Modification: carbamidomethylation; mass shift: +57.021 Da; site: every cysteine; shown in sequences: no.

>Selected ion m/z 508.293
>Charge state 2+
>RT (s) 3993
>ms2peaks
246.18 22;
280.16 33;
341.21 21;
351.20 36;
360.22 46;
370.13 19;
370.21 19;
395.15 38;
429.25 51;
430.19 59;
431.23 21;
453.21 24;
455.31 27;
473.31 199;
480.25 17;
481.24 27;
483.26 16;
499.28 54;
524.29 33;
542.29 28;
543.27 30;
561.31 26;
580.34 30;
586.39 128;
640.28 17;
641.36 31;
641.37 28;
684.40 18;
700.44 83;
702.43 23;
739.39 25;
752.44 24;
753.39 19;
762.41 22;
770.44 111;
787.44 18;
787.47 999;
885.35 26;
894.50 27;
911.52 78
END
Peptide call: DISNIINVK - 0.99
Molecular formula: C44H78N12O15 | Intensity explained: 68% | Cleavages seen: 6 of 8 | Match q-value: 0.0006 | Source protein: DUF3570 domain-containing protein (SAMN05444388_12510, A0A1M5W928) | Position in protein: 64-72 | Taxon: Flavobacterium johnsoniae | Termini: one end was not made by the enzyme | Order not shown by the fragments: D1-I2, V8-K9
Labelled peaks: {"787.47": "y7", "473.31": "y4", "586.39": "y5", "770.44": "y7-NH3", "700.44": "y6", "430.19": "b4", "499.28": "parent-H2O(2+)", "360.22": "y3", "543.27": "b5", "246.18": "y2"}

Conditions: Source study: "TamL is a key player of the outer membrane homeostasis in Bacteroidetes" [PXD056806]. The analysed material came from Flavobacterium johnsoniae. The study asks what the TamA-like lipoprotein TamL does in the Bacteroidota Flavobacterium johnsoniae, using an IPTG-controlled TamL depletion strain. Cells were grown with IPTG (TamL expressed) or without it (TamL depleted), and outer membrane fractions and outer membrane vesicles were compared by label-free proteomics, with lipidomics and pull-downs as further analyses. Conditions of this sample: medium: CYE medium. Protease used: trypsin. Instrument used: timsTOF Pro.